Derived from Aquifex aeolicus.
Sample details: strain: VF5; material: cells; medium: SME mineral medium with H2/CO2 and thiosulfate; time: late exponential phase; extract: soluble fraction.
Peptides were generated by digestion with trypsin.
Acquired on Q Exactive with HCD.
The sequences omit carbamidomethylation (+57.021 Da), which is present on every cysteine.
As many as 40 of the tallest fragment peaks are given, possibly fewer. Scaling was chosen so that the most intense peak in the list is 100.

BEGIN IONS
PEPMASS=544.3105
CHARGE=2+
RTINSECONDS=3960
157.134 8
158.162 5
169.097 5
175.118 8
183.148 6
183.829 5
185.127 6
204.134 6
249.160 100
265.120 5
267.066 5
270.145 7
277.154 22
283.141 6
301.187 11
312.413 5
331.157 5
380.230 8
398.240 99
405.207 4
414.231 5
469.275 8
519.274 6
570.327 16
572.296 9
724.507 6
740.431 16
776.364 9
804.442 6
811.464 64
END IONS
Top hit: YIAGITAPPGK
Confidence: 0.99
Other candidates: -
Chemical formula: C51H82N12O14
Theoretical neutral mass: 1086.6073 Da
Bonds covered: 8 of 10
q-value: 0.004
Source protein: Succinate--CoA ligase [ADP-forming] subunit alpha (sucD, O67547)
Neutral mass: 1086.606 Da
Order taken from the database: Y1-I2, G10-K11
Peaks accounted for: y_2 at 204.134, y_3 at 301.187, y_4 at 398.240, y_5 at 469.275, y_6 at 570.327, y_8 at 740.431, y_9 at 811.464, b_2 at 277.154, b_4 at 405.207, y_4-H2O at 380.230, a_2 at 249.160, internal IA-CO at 157.134, internal AP at 169.097, internal IA at 185.127, internal TAP at 270.145